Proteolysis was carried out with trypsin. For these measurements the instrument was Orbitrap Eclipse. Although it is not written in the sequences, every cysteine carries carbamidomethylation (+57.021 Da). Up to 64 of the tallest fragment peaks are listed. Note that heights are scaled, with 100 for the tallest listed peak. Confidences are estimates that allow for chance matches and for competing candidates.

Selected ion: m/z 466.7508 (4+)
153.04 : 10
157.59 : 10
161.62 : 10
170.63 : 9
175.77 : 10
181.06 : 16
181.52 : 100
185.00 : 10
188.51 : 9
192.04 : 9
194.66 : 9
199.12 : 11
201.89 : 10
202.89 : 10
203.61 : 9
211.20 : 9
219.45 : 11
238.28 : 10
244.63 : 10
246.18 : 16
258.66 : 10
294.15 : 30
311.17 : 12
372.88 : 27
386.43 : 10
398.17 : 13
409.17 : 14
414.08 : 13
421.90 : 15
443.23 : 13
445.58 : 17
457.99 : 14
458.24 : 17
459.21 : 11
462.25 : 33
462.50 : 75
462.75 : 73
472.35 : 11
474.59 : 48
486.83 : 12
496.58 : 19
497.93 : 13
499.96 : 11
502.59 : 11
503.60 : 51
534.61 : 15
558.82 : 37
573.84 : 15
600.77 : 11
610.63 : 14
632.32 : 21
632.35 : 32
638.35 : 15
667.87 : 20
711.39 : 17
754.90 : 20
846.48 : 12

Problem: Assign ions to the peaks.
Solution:
| m/z | ion |
|---|---|
| 246.18 | y(2) |
| 472.35 | y(4) |
| 558.82 | y(9)++ |
| 372.88 | y(9)+++ |
| 632.35 | y(10)++ |
| 421.90 | y(10)+++ |
| 667.87 | y(11)++ |
| 445.58 | y(11)+++ |
| 711.39 | y(12)++ |
| 474.59 | y(12)+++ |
| 754.90 | y(13)++ |
| 503.60 | y(13)+++ |
| 462.25 | precursor-H2O++++ |
| 462.50 | precursor-NH3++++ |
| 462.75 | precursor-NH3++++ 13C |

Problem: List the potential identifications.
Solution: QNLSSAFHQNQHLLVK
Posterior probability: 0.99

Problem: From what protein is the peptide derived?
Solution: Uncharacterized protein (CHLRE_01g003532v5, A0A2K3E4V6), residues 765 to 780; number of other genes with the same peptide: 1.

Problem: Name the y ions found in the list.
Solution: y2, y4, y9, y10, y11, y12 and y13.

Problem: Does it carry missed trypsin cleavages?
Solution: Missed sites: 0.

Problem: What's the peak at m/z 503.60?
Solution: Identity of m/z 503.60: y(13)+++ - the last 13 residues (SSAFHQNQHLLVK), charge 3+.